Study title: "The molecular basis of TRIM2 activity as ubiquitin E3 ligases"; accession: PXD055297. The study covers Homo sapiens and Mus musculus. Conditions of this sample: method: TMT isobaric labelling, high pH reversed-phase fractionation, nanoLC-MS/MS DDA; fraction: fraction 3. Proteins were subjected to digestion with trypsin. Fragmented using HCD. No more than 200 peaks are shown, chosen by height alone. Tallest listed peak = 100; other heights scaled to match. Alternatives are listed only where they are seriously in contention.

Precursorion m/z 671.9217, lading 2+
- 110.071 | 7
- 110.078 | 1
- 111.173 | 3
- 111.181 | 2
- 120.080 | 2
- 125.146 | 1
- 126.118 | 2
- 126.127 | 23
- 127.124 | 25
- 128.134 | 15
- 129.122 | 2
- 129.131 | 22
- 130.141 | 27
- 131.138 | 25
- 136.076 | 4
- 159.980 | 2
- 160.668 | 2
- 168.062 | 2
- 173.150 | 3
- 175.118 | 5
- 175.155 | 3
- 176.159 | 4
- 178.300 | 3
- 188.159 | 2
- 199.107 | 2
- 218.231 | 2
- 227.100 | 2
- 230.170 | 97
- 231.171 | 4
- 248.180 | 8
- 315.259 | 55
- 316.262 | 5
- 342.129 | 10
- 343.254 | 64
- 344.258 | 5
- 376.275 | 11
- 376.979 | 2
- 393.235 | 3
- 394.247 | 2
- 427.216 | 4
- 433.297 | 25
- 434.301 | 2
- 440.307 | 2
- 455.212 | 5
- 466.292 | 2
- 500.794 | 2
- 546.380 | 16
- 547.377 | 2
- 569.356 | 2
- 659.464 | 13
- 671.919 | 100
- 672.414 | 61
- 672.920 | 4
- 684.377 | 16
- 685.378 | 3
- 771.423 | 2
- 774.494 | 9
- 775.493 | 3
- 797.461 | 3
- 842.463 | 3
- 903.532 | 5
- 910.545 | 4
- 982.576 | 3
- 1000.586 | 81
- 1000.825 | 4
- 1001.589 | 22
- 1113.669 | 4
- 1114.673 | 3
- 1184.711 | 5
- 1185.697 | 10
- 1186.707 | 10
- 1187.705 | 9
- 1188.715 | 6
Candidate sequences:
* [+229.1629]-IPEDILGK[+229.1629] (high)
Theoretical neutral mass: 1341.8273 Da
Bond coverage: 7 of 7
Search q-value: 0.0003
Peak annotations: 671.919 is p²⁺, 230.170 is whole tag, 1000.586 is y7, 343.254 is b1, 315.259 is a1, 130.141 is reporter, 433.297 is y2, 131.138 is reporter, 127.124 is reporter, 126.127 is reporter, 1001.589 is y7+i, 129.131 is reporter, 546.380 is y3, 684.377 is b4, 128.134 is reporter, 659.464 is y4, 376.275 is y1, 342.129 is PED internal, 774.494 is y5, 344.258 is b1+i, 316.262 is a1+i, 455.212 is PEDI internal, 903.532 is y6, 231.171 is whole tag+i, 910.545 is b6, 982.576 is y7-H2O, 685.378 is b4+i, 797.461 is b5, 775.493 is y5+i, 199.107 is PE-CO internal, 434.301 is y2+i, 569.356 is b3, 440.307 is b2, 500.794 is y7²⁺, 126.118 is reporter, 227.100 is PE internal